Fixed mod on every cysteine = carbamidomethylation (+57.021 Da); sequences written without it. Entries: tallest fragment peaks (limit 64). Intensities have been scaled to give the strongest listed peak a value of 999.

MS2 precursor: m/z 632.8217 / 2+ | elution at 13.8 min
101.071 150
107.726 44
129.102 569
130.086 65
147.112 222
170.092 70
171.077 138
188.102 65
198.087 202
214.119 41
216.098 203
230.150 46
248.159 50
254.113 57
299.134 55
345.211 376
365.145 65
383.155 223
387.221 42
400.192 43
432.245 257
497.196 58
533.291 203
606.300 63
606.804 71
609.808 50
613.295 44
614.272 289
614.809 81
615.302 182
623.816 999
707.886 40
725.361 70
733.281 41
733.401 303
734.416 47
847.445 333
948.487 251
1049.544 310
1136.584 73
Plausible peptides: {"QSTTNVTTSPTK": 0.99}
PTMs: none; Calculated monoisotopic mass: 1263.6307 Da; Share of listed intensity explained: 79%; Bond coverage: 10 of 11; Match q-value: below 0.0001; Protein: PPM-type phosphatase domain-containing protein (A0A7M7G8C3); Residues: 1801-1812; Taxon: Nasonia vitripennis
Fragment assignments: a1 = 101.071, y1-H2O = 129.102, y1-NH3 = 130.086, y1 = 147.112, a2 = 188.102, b2-H2O = 198.087, internal NV = 214.119, b2 = 216.098, y2-H2O = 230.150, y2 = 248.159, b3-H2O = 299.134, y3 = 345.211, y4 = 432.245, y5 = 533.291, b6-H2O = 613.295, b6-NH3 = 614.272, parent-H2O++ = 623.816, y7 = 733.401, y8 = 847.445, y9 = 948.487, y10 = 1049.544, y11 = 1136.584

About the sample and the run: Source species: Nasonia vitripennis. Enzymatic digestion was performed using trypsin. The experiment used Q Exactive HF as its mass spectrometer.